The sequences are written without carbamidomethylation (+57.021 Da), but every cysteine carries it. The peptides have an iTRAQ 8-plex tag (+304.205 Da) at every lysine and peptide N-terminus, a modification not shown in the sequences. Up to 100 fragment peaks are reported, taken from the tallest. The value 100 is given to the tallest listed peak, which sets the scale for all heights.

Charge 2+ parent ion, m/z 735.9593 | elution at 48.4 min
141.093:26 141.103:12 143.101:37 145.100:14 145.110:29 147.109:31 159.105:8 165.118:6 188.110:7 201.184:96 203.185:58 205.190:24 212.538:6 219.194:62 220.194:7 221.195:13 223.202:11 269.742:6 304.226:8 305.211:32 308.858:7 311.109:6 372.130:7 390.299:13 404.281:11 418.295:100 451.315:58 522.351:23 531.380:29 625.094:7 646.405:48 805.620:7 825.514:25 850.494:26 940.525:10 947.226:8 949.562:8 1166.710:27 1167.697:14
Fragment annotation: {"tag ion": 305.211, "a1": 390.299, "b1": 418.295, "y1": 451.315, "y2": 522.351, "b2": 531.380, "b3": 646.405, "y5": 825.514, "b5": 850.494, "y6": 940.525, "b6": 949.562}
Peptide: LIDFGVAK
Certainty: good
Next best: n/a
Mods: only the fixed ones
Theoretical neutral mass: 1469.9067 Da
Precursor error: -1.8 ppm
Order not shown by the fragments: F4-G5

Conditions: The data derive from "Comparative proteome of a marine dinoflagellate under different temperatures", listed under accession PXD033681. Sample species: Prorocentrum donghaiense. Sample conditions: material: cells; medium: K medium in filtered seawater (30 psu); itraq mix: 19, 22, 25 and 28 °C, two biological replicates each. The proteins had been digested by trypsin. The instrument was Q Exactive, and the fragmentation method was HCD.